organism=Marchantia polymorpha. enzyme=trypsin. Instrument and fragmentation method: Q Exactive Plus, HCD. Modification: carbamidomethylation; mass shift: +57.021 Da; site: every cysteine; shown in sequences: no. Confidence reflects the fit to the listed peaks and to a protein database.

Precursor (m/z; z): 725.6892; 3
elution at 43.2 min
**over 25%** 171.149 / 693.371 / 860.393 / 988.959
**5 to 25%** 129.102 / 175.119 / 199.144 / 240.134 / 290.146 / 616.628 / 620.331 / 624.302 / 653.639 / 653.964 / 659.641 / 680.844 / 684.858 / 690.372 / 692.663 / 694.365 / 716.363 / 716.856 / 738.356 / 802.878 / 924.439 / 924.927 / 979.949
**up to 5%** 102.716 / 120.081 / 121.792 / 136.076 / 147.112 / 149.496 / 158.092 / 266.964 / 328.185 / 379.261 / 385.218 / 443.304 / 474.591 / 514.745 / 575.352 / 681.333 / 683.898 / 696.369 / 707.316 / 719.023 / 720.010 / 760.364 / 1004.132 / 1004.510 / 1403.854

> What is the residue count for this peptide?
The peptide has 19 residues.

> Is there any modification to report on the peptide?
None.

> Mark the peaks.
- y1-NH3+, 158.092
- a2+, 171.149
- y1+, 175.119
- b2+, 199.144
- y2+, 290.146
- b3+, 328.185
- y16+++, 616.628
- y11++, 624.302
- y17+++, 659.641
- y12++, 680.844
- y18+++, 692.663
- parent-NH3+++, 720.010
- y13++, 738.356
- y14++, 802.878
- y15++, 860.393
- y16++, 924.439
- y17-H2O++, 979.949
- y17++, 988.959

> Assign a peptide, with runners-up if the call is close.
VVEKDEDLSLAATDRNEDR
Estimated probability: 99%
Close rivals: none